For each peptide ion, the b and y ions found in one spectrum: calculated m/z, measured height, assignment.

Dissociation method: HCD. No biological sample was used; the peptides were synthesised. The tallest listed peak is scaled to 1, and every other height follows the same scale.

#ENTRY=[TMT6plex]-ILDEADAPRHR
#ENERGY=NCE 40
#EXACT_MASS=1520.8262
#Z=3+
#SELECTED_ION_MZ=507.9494
#peak_mz	relative abundance	Ion
175.119	1.00	y1+
283.169	0.09	y4++
312.178	0.15	y2+
318.688	0.75	y5++
343.254	0.30	b1+
376.202	0.03	y6++
411.720	0.08	y7++
456.338	0.14	b2+
468.279	0.02	y3+
476.241	0.13	y8++
565.332	0.05	y4+
571.365	0.55	b3+
590.297	0.04	y10++
605.835	0.05	b9++
636.369	0.07	y5+
674.365	0.13	b10++
700.408	0.32	b4+
751.396	0.02	y6+
771.445	0.08	b5+
822.433	0.03	y7+
886.472	0.34	b6+
957.509	0.06	b7+

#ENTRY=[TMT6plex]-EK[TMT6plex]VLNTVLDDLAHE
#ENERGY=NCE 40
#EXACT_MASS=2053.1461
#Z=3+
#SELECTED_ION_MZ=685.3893
#peak_mz	relative abundance	Ion
148.060	0.02	y1+
285.119	0.69	y2+
356.156	0.12	y3+
358.739	0.06	b2++
408.273	0.11	b3++
464.815	0.15	b4++
469.241	0.04	y4+
521.837	0.35	b5++
572.361	0.69	b6++
584.267	0.02	y5+
621.895	0.49	b7++
678.437	0.16	b8++
716.471	0.02	b2+
735.950	0.29	b9++
793.464	1.00	b10++
812.378	0.01	y7+
815.539	0.05	b3+
850.006	0.05	b11++
885.524	0.03	b12++
928.623	0.02	b4+
1042.666	0.03	b5+
1143.714	0.03	b6+
1242.782	0.01	b7+

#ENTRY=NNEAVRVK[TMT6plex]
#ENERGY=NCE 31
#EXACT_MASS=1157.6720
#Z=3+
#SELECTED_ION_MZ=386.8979
#peak_mz	relative abundance	Ion
229.093	0.05	b2+
316.226	0.40	y3++
365.760	1.00	y4++
376.276	0.65	y1+
401.279	0.75	y5++
465.800	0.52	y6++
475.344	0.13	y2+
522.822	0.30	y7++

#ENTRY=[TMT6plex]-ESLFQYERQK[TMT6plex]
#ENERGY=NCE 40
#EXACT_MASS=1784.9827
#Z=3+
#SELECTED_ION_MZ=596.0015
#peak_mz	relative abundance	Ion
330.721	0.21	y3++
359.213	0.33	b1+
376.276	0.50	y1+
395.243	0.03	y4++
446.245	0.47	b2+
476.774	0.04	y5++
504.334	0.39	y2+
540.804	0.04	y6++
559.329	1.00	b3+
614.338	0.10	y7++
641.835	0.15	b8++
660.435	0.04	y3+
670.880	0.06	y8++
705.864	0.08	b9++
706.397	0.64	b4+
714.396	0.27	y9++
789.478	0.05	y4+
834.456	0.47	b5+
952.541	0.09	y5+
997.519	0.09	b6+
1080.600	0.08	y6+
1126.562	0.14	b7+
1227.668	0.08	y7+
1427.784	0.03	y9+

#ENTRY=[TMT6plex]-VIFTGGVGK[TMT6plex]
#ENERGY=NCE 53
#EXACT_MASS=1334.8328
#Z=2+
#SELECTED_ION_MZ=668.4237
#peak_mz	relative abundance	Ion
329.239	1.00	b1+
376.276	0.09	y1+
433.297	0.18	y2+
442.323	0.28	b2+
532.366	0.03	y3+
589.391	0.12	b3+
646.409	0.06	y5+
690.439	0.02	b4+
747.456	0.06	y6+
804.482	0.03	b6+
894.525	0.02	y7+

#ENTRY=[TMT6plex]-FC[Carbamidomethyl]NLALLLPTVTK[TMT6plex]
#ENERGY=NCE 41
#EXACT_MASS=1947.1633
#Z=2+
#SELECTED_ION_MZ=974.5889
#peak_mz	relative abundance	Ion
376.276	0.40	y1+
377.239	0.33	b1+
477.323	0.44	y2+
537.269	0.29	b2+
576.392	0.18	y3+
651.312	0.68	b3+
677.440	0.07	y4+
764.396	0.60	b4+
774.492	0.64	y5+
835.433	1.00	b5+
887.576	0.13	y6+
948.517	0.64	b6+
1000.660	0.04	y7+
1061.602	0.28	b7+
1113.745	0.03	y8+
1174.686	0.07	b8+
1184.782	0.02	y9+

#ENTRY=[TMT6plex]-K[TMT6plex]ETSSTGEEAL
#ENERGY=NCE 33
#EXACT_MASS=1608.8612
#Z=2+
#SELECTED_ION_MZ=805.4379
#peak_mz	relative abundance	Ion
132.102	0.03	y1+
203.139	0.03	y2+
496.295	0.03	b5++
546.819	0.07	b6++
575.329	0.06	b7++
587.428	0.02	b1+
639.851	0.43	b8++
704.372	1.00	b9++
716.471	0.01	b2+
739.891	0.69	b10++
817.518	0.01	b3+
904.550	0.02	b4+
991.582	0.02	b5+
1092.630	0.01	b6+
1149.652	0.02	b7+
1278.694	0.04	b8+
1407.737	0.02	b9+

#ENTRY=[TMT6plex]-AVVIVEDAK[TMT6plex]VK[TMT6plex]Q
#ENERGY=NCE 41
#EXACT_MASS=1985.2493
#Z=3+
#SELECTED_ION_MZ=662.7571
#peak_mz	relative abundance	Ion
301.207	0.87	b1+
302.205	0.08	y3++
400.276	1.00	b2+
480.834	0.04	y4++
499.344	0.95	b3+
504.334	0.37	y2+
516.352	0.86	y5++
573.866	0.07	y6++
603.403	0.22	y3+
612.428	0.65	b4+
638.387	0.09	y7++
687.922	0.10	y8++
692.434	0.18	b9++
711.497	0.25	b5+
741.968	0.09	b10++
744.464	0.12	y9++
793.998	0.15	y10++
840.539	0.13	b6+
843.532	0.12	y11++
955.566	0.27	b7+
1026.603	0.06	b8+
1275.767	0.07	y7+
1374.836	0.06	y8+

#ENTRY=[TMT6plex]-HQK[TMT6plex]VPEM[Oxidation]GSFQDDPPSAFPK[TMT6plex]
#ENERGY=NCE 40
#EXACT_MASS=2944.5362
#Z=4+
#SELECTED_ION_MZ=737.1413
#peak_mz	relative abundance	Ion
237.168	0.11	y2++
310.702	0.01	y3++
317.876	0.01	b4+++
367.229	0.07	b1+
376.276	0.23	y1+
393.241	0.01	b6+++
426.776	0.13	b3++
438.263	0.04	y6++
442.253	0.01	b7+++
461.260	0.01	b8+++
473.328	1.00	y2+
476.311	0.28	b4++
486.789	0.18	y7++
490.271	0.01	b9+++
495.288	0.04	b2+
524.837	0.01	b5++
589.358	0.14	b6++
620.397	0.15	y3+
662.876	0.04	b7++
691.434	0.08	y4+
734.903	0.07	b9++
778.466	0.10	y5+
808.437	0.04	b10++
852.546	0.10	b3+
872.466	0.02	b11++
875.519	0.14	y6+
929.980	0.03	b12++
951.614	0.13	b4+
972.572	0.03	y7+
987.493	0.10	b13++
1177.709	0.01	b6+

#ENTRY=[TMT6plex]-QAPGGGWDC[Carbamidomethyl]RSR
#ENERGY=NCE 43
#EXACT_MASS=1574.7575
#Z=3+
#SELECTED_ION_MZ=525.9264
#peak_mz	relative abundance	Ion
175.119	0.17	y1+
209.630	0.02	y3++
262.151	0.14	y2+
289.645	1.00	y4++
347.158	0.04	y5++
358.229	0.52	b1+
418.252	0.01	y3+
429.266	0.56	b2+
440.198	0.01	y6++
468.709	0.02	y7++
497.220	0.02	y8++
525.730	0.02	y9++
574.257	0.17	y10++
578.283	0.06	y4+
583.340	0.05	b4+
609.775	0.09	y11++
640.362	0.05	b5+
693.310	0.01	y5+
697.383	0.11	b6+
701.330	0.02	b11++
998.489	0.03	b8+

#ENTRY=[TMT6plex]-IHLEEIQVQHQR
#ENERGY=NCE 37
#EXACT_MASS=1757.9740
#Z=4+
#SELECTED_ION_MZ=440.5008
#peak_mz	relative abundance	Ion
175.119	0.24	y1+
220.622	0.08	y3++
240.660	0.18	b2++
297.202	0.12	b3++
303.178	0.26	y2+
334.185	0.02	y5++
343.254	0.50	b1+
361.724	0.44	b4++
398.215	0.01	y6++
426.245	1.00	b5++
440.236	0.52	y3+
454.757	0.03	y7++
480.313	0.79	b2+
482.787	0.14	b6++
546.816	0.03	b7++
568.295	0.35	y4+
583.799	0.01	y9++
593.397	0.10	b3+
667.363	0.23	y5+
722.440	0.10	b4+
795.422	0.17	y6+
851.482	0.27	b5+
908.506	0.05	y7+
964.567	0.08	b6+
1037.549	0.01	y8+
1092.625	0.01	b7+